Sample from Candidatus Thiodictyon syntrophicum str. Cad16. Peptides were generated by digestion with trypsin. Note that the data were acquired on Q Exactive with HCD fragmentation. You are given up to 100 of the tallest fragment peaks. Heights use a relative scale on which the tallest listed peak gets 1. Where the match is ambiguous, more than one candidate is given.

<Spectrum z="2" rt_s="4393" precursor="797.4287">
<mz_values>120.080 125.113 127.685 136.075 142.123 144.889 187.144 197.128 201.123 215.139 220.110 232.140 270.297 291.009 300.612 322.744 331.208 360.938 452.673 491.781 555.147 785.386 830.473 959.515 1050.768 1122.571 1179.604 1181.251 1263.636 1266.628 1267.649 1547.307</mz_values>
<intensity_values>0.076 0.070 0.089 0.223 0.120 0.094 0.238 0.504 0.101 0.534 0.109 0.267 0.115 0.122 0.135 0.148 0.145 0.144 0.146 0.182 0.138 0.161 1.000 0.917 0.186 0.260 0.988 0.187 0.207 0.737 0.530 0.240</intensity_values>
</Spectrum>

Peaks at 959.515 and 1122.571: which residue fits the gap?
Gap of 163.056 observed, consistent with residue mass 163.063 for tyrosine (Y).

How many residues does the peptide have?
Residue count: 15.

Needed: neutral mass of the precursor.
1592.843 Da = 2 × (m/z − 1.00728).

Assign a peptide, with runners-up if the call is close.
ITLSGYEGSELLVGR (confidence 99%)

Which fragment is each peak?
232.14 is y(2)+ +GR; 331.21 is y(3)+ +V; 830.47 is y(8)+; 959.52 is y(9)+ +E; 1122.57 is y(10)+ +Y; 1179.60 is y(11)+ +G; 1266.63 is y(12)+ +S; 215.14 is b(2)+ +IT; 1263.64 is b(12)+; 197.13 is b(2)-H2O+; 187.14 is a(2)+; 201.12 is internal-LS; 136.08 is Y immonium

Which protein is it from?
Chlorophyllide a reductase subunit Y (THSYN_31100, A0A2K8UIH5), residues 336 to 350.

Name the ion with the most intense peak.
m/z 830.473, ion y(8)+, the last 8 residues (GSELLVGR), charge 1+.

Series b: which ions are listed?
b2 and b12.